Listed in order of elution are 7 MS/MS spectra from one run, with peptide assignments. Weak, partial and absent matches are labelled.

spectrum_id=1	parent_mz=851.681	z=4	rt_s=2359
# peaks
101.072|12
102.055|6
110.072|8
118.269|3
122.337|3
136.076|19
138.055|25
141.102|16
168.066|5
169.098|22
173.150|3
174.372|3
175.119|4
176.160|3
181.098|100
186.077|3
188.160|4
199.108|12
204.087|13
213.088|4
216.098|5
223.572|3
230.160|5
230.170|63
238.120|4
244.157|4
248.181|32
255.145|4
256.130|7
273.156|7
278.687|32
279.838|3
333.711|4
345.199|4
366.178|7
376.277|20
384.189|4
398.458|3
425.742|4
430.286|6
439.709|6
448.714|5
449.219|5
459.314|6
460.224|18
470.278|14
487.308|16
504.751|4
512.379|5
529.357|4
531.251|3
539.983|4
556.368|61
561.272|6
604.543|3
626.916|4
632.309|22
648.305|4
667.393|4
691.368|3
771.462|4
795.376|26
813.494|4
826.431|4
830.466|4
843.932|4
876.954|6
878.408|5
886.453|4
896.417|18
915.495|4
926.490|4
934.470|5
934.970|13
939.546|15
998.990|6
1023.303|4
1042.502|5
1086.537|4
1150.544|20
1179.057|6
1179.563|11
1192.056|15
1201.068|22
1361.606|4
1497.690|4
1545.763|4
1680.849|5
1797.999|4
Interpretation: [+229.1629]-DDTAYTPVSDK[+229.1629]TDESSETPASQPM[+15.9949]K[+229.1629] [very likely, 90%]
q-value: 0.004
Protein: Scavenger receptor class B, member 2a (scarb2a, I3KJM8)
Protein positions: 491-515
Fragment matches:
ion	m/z
immonium Q	101.07
immonium E	102.06
immonium Y	136.08
whole tag	230.17
PAS-H2O internal	238.12
PAS internal	256.13
b1	345.20
y1	376.28
PASQ internal	384.19
y2-CH4SO	459.31
b2	460.22
y3-CH4SO	556.37
b3	561.27
b4	632.31
b5	795.38
b11++	826.43
b12++	876.95
b6-H2O	878.41
b6	896.42
b13++	934.47
y7-CH4SO	939.55
b14++	998.99
b15++	1042.50
b17++	1150.54
b9	1179.56
b18-H2O++	1192.06
b18++	1201.07

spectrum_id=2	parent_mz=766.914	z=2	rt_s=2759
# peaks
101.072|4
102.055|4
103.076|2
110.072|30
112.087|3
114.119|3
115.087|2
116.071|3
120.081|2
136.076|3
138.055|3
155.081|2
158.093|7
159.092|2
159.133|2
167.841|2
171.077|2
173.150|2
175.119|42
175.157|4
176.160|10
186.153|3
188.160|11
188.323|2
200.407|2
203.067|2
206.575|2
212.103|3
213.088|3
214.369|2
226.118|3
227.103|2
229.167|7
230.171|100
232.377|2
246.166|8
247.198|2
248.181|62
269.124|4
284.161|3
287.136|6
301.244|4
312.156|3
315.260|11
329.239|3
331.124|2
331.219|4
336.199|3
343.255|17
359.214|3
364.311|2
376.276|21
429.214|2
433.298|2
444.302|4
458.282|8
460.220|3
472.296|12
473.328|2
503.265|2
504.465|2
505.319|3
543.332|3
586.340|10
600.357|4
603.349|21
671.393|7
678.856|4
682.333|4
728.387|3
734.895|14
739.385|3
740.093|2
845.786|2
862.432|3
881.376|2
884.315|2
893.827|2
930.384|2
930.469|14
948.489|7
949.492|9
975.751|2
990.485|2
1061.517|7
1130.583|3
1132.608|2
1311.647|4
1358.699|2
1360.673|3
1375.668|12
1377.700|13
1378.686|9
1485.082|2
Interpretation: [+229.1629]-LEQAGSDLSVER [toss-up, 60%]; something else [toss-up, 40%]
Fragment matches:
ion	m/z
immonium Q	101.07
immonium E	102.06
immonium R-NH3	112.09
y1-NH3	158.09
y1	175.12
whole tag	230.17
y2-NH3	287.14
a1	315.26
AGSD internal	331.12
b1	343.26
a2	444.30
b2	472.30
b3	600.36
y5	603.35
b4	671.39
y8	862.43
b7	930.47
y10	1061.52
b9	1130.58
b11	1358.70

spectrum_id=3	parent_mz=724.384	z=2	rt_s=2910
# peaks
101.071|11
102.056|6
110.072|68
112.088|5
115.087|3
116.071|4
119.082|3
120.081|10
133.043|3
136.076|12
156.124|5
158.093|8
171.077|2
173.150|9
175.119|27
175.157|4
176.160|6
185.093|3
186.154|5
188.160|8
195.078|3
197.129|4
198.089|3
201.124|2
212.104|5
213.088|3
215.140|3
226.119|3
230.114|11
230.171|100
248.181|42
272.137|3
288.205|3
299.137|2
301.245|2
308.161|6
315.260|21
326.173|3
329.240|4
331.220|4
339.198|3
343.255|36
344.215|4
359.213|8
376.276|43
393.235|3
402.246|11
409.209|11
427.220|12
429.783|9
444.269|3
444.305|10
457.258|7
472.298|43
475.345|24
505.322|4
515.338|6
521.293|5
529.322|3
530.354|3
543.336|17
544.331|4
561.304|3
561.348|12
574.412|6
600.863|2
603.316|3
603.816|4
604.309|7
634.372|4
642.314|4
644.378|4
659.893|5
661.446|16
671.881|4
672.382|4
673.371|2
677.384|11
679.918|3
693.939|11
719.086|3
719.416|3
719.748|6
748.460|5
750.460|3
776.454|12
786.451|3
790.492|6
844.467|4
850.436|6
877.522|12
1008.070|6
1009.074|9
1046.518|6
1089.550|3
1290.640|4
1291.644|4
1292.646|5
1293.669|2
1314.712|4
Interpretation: [+229.1629]-ELGLSDSDLNR [toss-up, 45%]; something else [toss-up, 55%]
Fragment matches:
ion	m/z
immonium E	102.06
immonium R-NH3	112.09
y1-NH3	158.09
y1	175.12
whole tag	230.17
y2-NH3	272.14
a1	331.22
b1	359.21
y3	402.25
a2	444.31
b2	472.30
b3	529.32
y5	604.31
b6	844.47
b8	1046.52
y10	1089.55

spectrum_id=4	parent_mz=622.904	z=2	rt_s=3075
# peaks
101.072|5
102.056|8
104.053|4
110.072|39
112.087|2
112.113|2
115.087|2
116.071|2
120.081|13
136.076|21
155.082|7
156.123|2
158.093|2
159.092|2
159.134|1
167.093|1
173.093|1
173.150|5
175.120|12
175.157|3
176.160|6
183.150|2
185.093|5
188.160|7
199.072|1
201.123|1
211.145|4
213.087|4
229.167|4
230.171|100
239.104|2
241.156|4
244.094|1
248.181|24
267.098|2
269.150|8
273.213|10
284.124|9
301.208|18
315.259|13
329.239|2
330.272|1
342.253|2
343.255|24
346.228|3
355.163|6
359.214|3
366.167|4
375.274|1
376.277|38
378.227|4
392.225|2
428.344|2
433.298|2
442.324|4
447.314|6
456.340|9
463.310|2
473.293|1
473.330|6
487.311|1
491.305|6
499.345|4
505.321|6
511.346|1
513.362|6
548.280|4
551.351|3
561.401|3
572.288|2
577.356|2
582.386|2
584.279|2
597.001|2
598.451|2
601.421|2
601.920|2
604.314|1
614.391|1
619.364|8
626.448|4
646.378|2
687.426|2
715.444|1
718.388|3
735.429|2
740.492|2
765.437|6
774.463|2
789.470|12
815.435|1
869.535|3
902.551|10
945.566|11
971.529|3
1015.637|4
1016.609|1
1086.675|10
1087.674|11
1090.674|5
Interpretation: [+229.1629]-LIGINEK[+229.1629] [likely, 65%]; something else [long shot, 35%]
Fragment matches:
ion	m/z
immonium E	102.06
whole tag	230.17
a1	315.26
b1	343.26
y1	376.28
a2	428.34
b2	456.34
y2-H2O	487.31
y2	505.32
b3	513.36
a4	598.45
precursor-NH3++	614.39
y3	619.36
b4	626.45
b5	740.49
y5	789.47
b6	869.54
y6	902.55

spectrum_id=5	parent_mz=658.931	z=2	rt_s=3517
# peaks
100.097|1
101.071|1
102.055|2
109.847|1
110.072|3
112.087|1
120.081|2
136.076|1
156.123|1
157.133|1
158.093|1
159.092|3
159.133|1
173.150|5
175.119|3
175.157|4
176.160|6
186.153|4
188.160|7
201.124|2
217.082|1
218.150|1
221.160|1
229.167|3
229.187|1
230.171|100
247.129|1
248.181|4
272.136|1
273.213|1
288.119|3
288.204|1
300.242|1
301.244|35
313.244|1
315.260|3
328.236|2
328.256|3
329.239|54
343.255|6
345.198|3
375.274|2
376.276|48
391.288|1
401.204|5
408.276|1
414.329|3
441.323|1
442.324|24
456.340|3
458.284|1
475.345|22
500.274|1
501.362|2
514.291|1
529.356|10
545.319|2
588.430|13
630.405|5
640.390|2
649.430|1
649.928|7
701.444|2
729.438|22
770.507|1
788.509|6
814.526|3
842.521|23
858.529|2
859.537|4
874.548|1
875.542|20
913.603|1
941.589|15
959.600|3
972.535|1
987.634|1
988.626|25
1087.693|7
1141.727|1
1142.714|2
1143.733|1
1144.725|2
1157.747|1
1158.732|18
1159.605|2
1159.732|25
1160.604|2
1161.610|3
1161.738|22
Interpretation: [+229.1629]-VLSEALVK[+229.1629] [likely, 80%]; something else [long shot, 20%]
Fragment matches:
ion	m/z
immonium E	102.06
LS internal	201.12
SE internal	217.08
whole tag	230.17
SEA internal	288.12
a1	301.24
b1	329.24
y1	376.28
LSEA internal	401.20
a2	414.33
b2	442.32
y2	475.35
a3	501.36
b3	529.36
y3	588.43
b4-H2O	640.39
precursor-H2O++	649.93
a5	701.44
b5	729.44
y5-H2O	770.51
y5	788.51
a6	814.53
b6	842.52
y6	875.54
b7	941.59
y7	988.63

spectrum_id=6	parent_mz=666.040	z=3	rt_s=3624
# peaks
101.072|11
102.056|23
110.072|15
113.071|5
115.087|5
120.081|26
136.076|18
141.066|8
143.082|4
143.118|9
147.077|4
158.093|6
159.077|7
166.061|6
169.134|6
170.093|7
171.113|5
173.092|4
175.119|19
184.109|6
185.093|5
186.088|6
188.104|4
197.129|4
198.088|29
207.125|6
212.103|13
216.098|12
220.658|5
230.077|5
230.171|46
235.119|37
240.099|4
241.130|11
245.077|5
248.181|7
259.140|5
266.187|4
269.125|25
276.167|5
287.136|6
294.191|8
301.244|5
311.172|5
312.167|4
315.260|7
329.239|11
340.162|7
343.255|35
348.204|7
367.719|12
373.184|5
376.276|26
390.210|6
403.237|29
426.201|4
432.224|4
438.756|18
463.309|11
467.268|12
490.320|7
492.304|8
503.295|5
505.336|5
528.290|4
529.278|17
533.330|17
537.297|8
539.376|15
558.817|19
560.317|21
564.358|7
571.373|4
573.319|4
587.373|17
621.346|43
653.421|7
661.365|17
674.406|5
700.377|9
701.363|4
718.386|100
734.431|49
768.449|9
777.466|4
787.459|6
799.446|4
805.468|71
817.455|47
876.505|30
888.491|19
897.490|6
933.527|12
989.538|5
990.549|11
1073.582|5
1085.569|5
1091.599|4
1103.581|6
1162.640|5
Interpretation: not identified

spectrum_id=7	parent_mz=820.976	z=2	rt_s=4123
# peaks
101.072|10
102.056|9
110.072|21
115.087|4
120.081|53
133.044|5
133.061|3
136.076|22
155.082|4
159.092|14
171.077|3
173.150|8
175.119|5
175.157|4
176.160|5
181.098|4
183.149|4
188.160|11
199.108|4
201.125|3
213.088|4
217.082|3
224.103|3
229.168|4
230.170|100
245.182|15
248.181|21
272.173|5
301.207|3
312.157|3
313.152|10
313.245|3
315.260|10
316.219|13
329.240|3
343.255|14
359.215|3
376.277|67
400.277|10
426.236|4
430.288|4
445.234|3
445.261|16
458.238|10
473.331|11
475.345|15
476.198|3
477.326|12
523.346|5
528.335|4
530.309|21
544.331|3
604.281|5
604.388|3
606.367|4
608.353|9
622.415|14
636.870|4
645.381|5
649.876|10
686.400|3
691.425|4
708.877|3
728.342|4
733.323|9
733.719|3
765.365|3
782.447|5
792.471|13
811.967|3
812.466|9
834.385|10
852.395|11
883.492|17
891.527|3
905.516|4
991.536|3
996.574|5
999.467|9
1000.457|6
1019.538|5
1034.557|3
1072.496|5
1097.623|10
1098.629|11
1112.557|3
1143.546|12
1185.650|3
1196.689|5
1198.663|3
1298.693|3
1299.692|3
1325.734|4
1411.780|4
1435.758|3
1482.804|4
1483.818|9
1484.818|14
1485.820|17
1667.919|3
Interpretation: [+229.1629]-IGQGTFGEVFK[+229.1629] [likely, 75%]; something else [long shot, 25%]
Fragment matches:
ion	m/z
immonium Q	101.07
immonium E	102.06
immonium F	120.08
whole tag	230.17
a1	315.26
b1	343.26
y1	376.28
b2	400.28
y2	523.35
b3	528.34
y3	622.42
b5	686.40
precursor-H2O++	811.97
precursor-NH3++	812.47
b8	1019.54
y10	1298.69
y10 M+1	1299.69

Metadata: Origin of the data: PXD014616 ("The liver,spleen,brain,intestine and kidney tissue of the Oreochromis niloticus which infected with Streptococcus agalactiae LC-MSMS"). The material is from Oreochromis niloticus niloticus. The sample: fraction: 5. Digest: trypsin. The mass spectrometer used was Q Exactive, with HCD as the fragmentation method.